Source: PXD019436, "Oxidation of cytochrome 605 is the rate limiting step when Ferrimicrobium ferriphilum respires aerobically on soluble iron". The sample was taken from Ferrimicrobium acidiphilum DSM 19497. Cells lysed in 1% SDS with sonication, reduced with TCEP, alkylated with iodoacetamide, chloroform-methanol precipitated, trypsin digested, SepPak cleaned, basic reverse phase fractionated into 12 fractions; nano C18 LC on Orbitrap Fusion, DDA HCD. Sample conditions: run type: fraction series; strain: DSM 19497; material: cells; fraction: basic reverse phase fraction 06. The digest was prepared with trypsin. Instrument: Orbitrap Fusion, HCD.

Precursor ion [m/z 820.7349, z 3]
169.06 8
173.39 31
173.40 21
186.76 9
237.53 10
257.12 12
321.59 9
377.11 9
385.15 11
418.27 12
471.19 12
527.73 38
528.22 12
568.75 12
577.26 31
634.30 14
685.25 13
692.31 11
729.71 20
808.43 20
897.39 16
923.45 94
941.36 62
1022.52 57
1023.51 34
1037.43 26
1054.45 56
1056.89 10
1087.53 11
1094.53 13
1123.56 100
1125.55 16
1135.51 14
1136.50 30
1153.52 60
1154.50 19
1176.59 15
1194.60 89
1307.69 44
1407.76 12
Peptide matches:
1. QQPDANDGDIVIATVDDQFGTIK	fairly confident
Molecular formula: C105H166N28O40
Theoretical neutral mass: 2459.1816 Da
Precursor error: +0.5 ppm
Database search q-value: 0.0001
Precursor neutral mass: 2459.183 Da
Residues the ladder does not order: P3-D9, D16-F19, G20-K23
Fragment matches:
mz,ion
418.27,y4
923.45,y8
1022.52,y9
1123.56,y10
1194.60,y11
1307.69,y12
257.12,b2
941.36,b9
1054.45,b10
1153.52,b11
1176.59,y11-18
1135.51,b11-18
1136.50,b11-17